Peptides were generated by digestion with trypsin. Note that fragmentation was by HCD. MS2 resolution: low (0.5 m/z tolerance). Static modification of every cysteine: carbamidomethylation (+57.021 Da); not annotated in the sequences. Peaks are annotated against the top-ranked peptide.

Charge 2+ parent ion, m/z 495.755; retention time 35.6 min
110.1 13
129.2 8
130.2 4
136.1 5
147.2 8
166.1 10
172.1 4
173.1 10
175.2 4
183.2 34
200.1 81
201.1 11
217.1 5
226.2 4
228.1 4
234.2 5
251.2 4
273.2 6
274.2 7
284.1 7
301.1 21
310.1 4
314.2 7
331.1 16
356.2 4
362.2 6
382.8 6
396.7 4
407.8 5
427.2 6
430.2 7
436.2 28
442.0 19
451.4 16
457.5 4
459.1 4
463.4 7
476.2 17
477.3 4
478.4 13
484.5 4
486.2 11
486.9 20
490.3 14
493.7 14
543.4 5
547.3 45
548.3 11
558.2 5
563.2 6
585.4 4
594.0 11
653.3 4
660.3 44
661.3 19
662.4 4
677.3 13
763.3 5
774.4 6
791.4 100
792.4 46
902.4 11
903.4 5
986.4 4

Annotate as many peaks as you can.
129.2: y1-H2O; 147.2: y1; 172.1: a2; 183.2: b2-NH3; 200.1: b2; 217.1: y2-NH3; 234.2: y2; 274.2: y5 2+; 314.2: b3-NH3; 331.1: b3; 362.2: y3; 427.2: b4-NH3; 451.4: y8-H2O 2+; 459.1: y4-NH3; 476.2: y4; 477.3: y4 isotope; 486.9: prec-H2O 2+; 547.3: y5; 548.3: y5 isotope; 660.3: y6; 661.3: y6 isotope; 774.4: y7-NH3; 791.4: y7; 792.4: y7 isotope; 902.4: y8-NH3; 903.4: y8-NH3 isotope

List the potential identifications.
AQMLANQSK
Probability correct: 99%
Alternatives: nothing close

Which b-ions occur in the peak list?
b2 and b3.

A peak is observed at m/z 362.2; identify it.
m/z 362.2 represents y3, namely the last 3 residues (QSK), charge 1+.

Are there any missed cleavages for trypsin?
Missed sites: 0.

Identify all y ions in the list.
y1, y2, y3, y4, y5, y6 and y7.